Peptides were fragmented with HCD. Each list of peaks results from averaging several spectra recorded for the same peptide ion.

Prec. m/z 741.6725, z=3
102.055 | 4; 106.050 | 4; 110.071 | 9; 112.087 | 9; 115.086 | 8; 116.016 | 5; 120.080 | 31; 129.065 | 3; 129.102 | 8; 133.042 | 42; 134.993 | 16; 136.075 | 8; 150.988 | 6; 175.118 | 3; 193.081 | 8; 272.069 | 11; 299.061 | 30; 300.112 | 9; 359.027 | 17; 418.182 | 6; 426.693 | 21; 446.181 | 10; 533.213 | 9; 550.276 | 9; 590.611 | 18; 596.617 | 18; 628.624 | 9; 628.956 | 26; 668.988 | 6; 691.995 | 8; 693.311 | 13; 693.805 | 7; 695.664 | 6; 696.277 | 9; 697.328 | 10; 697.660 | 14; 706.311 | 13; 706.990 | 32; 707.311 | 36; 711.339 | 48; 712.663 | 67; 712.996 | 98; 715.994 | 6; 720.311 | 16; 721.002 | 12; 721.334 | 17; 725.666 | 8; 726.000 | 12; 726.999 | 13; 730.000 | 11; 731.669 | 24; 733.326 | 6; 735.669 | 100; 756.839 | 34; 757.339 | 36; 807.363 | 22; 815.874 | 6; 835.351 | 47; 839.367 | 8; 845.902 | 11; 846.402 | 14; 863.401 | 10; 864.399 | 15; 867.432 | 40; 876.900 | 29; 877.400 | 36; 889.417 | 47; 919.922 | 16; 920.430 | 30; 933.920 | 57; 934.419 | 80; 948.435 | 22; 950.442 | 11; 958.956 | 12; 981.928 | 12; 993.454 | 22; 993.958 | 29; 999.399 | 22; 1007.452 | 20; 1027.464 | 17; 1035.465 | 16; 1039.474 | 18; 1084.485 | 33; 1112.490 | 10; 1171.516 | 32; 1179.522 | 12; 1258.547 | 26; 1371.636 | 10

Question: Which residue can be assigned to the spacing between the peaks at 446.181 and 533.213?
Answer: The gap is 87.032, which matches serine (S), residue mass 87.032.

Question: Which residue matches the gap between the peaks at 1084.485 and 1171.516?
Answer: Gap: 87.031 | Match: serine (S) | Residue mass: 87.032

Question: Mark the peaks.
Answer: a1+ = 102.055, y1+ = 106.050, immonium R-NH3 = 112.087, immonium F = 120.080, immonium C(cam) = 133.042, immonium Y = 136.075, y2+ = 193.081, b2-H2O+ = 272.069, a3+ = 418.182, b6++ = 426.693, b3+ = 446.181, b4+ = 533.213, b5+ = 696.277, y6+ = 711.339, precursor-H2O+++ = 735.669, b13++ = 756.839, b13++ isotope = 757.339, b14++ = 807.363, b6-NH3+ = 835.351, y15++ = 845.902, y15++ isotope = 846.402, y8+ = 867.432, b15-NH3++ = 876.900, b15-NH3++ isotope = 877.400, y16++ = 889.417, b16-NH3++ = 933.920, b16-NH3++ isotope = 934.419, b7-NH3+ = 948.435, y17-NH3++ = 958.956, b17-NH3++ = 1007.452, y9+ = 1027.464, b8-NH3+ = 1035.465, y10+ = 1084.485, y11+ = 1171.516, b10-NH3+ = 1179.522, y12+ = 1258.547, y13+ = 1371.636

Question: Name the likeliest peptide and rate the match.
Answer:
  [Acetyl]-SC[Carbamidomethyl]RSYRISSGC[Carbamidomethyl]GVTRNFSS - near certain

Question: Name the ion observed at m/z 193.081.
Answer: The peak at m/z 193.081 comes from y2+, that is, the last 2 residues (SS), charge 1+.

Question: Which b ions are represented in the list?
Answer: b3, b4, b5, b6, b13 and b14.

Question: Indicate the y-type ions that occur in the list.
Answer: y1, y2, y6, y8, y9, y10, y11, y12, y13, y15 and y16.

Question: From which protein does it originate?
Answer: Keratin, type II cuticular Hb5 (KRT85, P78386), residues 2 to 20.